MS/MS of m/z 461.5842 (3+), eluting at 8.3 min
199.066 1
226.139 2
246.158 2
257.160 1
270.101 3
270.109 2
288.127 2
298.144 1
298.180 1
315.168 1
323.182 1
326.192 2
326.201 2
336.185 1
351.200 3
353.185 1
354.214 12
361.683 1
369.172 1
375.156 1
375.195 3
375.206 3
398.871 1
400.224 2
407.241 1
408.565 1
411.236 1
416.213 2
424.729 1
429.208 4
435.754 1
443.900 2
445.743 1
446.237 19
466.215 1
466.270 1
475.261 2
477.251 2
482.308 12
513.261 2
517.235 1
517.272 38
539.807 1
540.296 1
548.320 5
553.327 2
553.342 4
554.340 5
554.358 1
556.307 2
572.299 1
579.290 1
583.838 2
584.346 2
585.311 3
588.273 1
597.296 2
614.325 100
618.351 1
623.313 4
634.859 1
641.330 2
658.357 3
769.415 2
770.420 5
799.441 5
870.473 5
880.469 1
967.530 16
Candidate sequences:
#1 DTAKPAGKPAAEAR: 99%
PTMs: none; Molecular formula: C58H99N19O20; Precursor error: -0.4 ppm; Share of listed intensity explained: 72%; Bond coverage: 11 of 13; Protein: Serine protease, peptidase family S9A (CCNA_03802, A0A0H3CD87); Residues: 24-37; Observed mass: 1381.731 Da; Cleavage: one end was not made by the enzyme
Peak assignments: 246.158 = y2 +AR; 375.195 = y3 +E; 446.237 = y4 +A; 517.272 = y5 +A; 614.325 = y6 +P; 799.441 = y8 +GK; 400.224 = y8++; 870.473 = y9 +A; 967.530 = y10 +P; 548.320 = y11++ +K; 583.838 = y12++ +A; 416.213 = b4; 513.261 = b5 +P; 641.330 = b7 +AG; 769.415 = b8 +K; 429.208 = y4-NH3; 597.296 = y6-NH3; 475.261 = y10-H2O++; 539.807 = y11-NH3++; 270.109 = b3-H2O; 623.313 = b7-H2O; 424.729 = b9-H2O++; 257.160 = internal-AGK; 354.214 = internal-KPAG

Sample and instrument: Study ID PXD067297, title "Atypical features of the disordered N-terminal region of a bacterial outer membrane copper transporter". organism=Caulobacter vibrioides NA1000. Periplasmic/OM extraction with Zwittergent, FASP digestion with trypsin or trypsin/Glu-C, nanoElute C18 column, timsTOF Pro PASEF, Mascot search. Recorded for this sample: strain: NA1000; medium: PYE. Proteins were digested with trypsin. The instrument in this experiment was timsTOF Pro.